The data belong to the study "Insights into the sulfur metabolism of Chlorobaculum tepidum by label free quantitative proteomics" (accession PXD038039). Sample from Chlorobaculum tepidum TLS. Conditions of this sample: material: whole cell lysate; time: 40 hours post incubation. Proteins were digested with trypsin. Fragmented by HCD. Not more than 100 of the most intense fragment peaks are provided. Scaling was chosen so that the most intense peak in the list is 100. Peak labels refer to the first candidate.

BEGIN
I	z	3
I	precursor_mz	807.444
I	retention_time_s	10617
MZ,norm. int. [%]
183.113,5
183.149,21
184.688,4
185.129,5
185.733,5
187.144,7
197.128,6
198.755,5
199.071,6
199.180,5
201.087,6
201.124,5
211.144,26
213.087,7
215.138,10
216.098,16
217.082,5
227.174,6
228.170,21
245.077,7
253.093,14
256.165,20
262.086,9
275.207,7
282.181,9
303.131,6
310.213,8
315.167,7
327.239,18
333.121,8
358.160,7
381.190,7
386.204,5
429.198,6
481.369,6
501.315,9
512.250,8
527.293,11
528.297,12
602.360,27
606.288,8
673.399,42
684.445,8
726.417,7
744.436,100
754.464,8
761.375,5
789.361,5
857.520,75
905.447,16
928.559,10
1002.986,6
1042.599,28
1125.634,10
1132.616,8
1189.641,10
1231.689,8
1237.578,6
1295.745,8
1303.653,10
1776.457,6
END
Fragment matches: y5 (501.32) | y6 +T (602.36) | y7 +A (673.40) | y8 +A (744.44) | y9 +L (857.52) | y10 +A (928.56) | y11 +N (1042.60) | y12 +M(ox) (1189.64) | b2 +VK (228.17) | b3 +V (327.24) | b6 +PLF (684.45) | b10 (1132.62) | b11 +V (1231.69) | y12-CH4SO (1125.63) | b2-NH3 (211.14) | b3-NH3 (310.21) | int(AL) (185.13) | int(VP) (197.13) | int(ALA) (256.17) | int(M(ox)N) (262.09) | int(AATA) (315.17) | int(M(ox)NA) (333.12)
Rank 1: VKVPLFGNYNVM(ox)NALAATAAAIR
Match confidence: 0.99
PTMs: oxidation on M12 | Chemical formula: C109H178N30O30S | Theoretical neutral mass: 2419.3046 Da | Bond coverage: 12 of 22 | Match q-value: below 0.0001 | Protein: UDP-N-acetylmuramate:L-alanyl-gamma-D-glutamyl-meso-diaminopimelate ligase (mpl, Q8KCE3) | Residues: 279-301 | Precursor neutral mass: 2419.310 Da | Order not shown by the fragments: V1-K2, P4-F6, G7-N10, A19-R23